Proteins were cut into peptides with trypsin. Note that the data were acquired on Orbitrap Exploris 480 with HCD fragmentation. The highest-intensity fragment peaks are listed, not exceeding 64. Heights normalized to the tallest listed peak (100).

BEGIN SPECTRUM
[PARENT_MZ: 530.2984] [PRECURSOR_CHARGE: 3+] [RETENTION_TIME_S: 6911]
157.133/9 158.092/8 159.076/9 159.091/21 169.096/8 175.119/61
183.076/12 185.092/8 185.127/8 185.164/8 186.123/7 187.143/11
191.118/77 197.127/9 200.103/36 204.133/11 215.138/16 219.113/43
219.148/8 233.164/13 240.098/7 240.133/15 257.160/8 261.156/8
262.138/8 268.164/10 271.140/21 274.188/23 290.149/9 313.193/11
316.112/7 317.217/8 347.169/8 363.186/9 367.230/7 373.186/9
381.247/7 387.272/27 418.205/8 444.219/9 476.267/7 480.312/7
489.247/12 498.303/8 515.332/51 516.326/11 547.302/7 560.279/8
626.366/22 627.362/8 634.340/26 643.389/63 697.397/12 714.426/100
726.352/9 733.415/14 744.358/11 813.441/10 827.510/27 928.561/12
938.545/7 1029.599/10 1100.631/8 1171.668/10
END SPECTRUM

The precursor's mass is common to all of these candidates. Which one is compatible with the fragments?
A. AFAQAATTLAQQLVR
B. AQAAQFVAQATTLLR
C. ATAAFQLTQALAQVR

A: AFAQAATTLAQQLVR.

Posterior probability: 99%
Identified fragments:
- 157.133: internal LA-CO
- 158.092: y(1)-NH3
- 175.119: y(1)
- 185.127: internal LA
- 187.143: internal TL-CO
- 191.118: a(2)
- 197.127: internal TL-H2O
- 200.103: internal AQ
- 215.138: internal TL
- 219.113: b(2)
- 257.160: y(2)-NH3
- 271.140: internal AQA
- 274.188: y(2)
- 290.149: b(3)
- 347.169: internal FAQ
- 387.272: y(3)
- 418.205: b(4)
- 489.247: b(5)
- 498.303: y(4)-NH3
- 515.332: y(4)
- 560.279: b(6)
- 626.366: y(5)-NH3
- 643.389: y(5)
- 697.397: y(6)-NH3
- 714.426: y(6)
- 744.358: b(8)-H2O
- 827.510: y(7)
- 928.561: y(8)
- 1029.599: y(9)
- 1100.631: y(10)
- 1171.668: y(11)